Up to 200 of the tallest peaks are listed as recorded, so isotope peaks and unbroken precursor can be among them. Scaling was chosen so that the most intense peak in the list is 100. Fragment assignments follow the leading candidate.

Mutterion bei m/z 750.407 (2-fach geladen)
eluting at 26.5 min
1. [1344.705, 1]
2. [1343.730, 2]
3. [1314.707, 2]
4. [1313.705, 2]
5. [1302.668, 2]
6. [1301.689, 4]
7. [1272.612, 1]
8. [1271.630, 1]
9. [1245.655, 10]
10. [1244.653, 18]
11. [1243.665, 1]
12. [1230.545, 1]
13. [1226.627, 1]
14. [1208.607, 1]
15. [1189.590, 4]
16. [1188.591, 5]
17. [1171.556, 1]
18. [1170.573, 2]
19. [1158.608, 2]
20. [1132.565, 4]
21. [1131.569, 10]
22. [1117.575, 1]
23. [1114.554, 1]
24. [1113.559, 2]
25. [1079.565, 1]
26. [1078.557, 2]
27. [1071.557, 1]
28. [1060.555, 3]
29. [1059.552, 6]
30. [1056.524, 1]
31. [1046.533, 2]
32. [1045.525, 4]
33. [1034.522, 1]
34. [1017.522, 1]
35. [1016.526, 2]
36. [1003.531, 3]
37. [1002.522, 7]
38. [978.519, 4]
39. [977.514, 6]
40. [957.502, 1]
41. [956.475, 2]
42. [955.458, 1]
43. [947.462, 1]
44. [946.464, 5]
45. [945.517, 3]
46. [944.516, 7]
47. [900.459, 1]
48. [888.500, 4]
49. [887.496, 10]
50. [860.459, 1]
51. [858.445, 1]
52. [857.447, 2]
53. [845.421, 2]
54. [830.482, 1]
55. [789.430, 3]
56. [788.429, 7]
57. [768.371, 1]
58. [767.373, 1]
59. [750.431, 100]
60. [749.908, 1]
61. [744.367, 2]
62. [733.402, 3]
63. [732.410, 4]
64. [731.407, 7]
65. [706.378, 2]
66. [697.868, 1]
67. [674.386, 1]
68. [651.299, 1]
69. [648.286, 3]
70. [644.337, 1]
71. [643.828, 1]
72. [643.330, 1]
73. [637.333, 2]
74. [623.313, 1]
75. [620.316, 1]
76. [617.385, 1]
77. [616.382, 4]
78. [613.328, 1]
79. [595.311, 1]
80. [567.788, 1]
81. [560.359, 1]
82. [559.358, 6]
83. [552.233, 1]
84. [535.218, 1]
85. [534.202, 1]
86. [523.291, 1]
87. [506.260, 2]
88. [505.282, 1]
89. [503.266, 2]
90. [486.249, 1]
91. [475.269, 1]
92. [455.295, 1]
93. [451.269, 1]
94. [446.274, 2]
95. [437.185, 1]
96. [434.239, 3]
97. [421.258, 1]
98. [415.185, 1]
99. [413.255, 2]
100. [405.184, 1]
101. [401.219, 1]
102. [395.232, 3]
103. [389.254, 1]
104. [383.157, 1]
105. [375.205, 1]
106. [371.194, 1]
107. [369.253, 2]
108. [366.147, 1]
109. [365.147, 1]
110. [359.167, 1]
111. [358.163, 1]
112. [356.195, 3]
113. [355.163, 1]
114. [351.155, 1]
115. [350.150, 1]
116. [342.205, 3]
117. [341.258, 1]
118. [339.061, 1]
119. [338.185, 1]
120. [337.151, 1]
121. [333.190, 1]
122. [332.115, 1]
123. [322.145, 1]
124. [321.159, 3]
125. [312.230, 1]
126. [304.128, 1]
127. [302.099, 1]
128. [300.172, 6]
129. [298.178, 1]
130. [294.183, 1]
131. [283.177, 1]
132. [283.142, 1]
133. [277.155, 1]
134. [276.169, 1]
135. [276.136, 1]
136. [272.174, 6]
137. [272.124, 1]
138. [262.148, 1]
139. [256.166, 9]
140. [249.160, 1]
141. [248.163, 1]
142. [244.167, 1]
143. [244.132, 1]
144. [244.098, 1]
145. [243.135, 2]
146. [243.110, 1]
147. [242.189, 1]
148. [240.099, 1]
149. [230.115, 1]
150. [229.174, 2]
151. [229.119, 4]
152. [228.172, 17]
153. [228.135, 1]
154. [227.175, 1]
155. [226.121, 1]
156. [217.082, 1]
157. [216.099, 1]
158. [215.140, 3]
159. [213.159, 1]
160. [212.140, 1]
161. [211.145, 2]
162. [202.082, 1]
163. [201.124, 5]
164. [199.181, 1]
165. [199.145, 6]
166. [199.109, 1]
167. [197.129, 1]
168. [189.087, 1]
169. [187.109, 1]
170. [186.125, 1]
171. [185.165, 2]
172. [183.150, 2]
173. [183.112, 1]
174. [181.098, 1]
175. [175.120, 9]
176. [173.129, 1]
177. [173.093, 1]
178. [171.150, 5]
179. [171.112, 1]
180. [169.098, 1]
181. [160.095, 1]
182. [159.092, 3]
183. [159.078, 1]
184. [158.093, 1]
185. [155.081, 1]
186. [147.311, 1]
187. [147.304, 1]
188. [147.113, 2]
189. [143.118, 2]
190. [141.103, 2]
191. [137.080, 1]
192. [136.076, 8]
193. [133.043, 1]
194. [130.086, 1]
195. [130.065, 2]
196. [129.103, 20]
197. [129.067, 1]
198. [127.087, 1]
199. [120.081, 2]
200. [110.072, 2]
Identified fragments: y1 +R (175.120) | y2 +T (276.169) | y3 +L (389.254) | y5 +AV (559.358) | y6 +D (674.386) | y7 +G (731.407) | y8 +V (830.482) | y9 +G (887.496) | y10 +D (1002.522) | y11 +E (1131.569) | y12 +I (1244.653) | y13 +V (1343.730) | b2 +(cam)-VV (256.166) | b3 +I (369.253) | b5 +ED (613.328) | y1-NH3 (158.093) | y11-H2O (1113.559) | b5-H2O (595.311) | a1 (129.103) | a2 (228.172) | a3 (341.258) | internal DGV (272.124) | internal EDG (302.099) | internal VIE (342.205) | internal IED (358.163) | internal IEDG (415.185) | a2 13C (229.174) | y5 13C (560.359) | y7 13C (732.410) | y9 13C (888.500) | y10 13C (1003.531) | y11-H2O 13C (1114.554) | y11 13C (1132.565) | y12 13C (1245.655)
Suggested sequence: (cam)-VVIEDGVGDAVLTR
Estimated probability: 50%
Next best: none of these (50%)
Precursor neutral mass: 1498.799 Da

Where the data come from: Digestion protease: trypsin. Mass spectrometer: Orbitrap Fusion Lumos. Fragmentation method: HCD.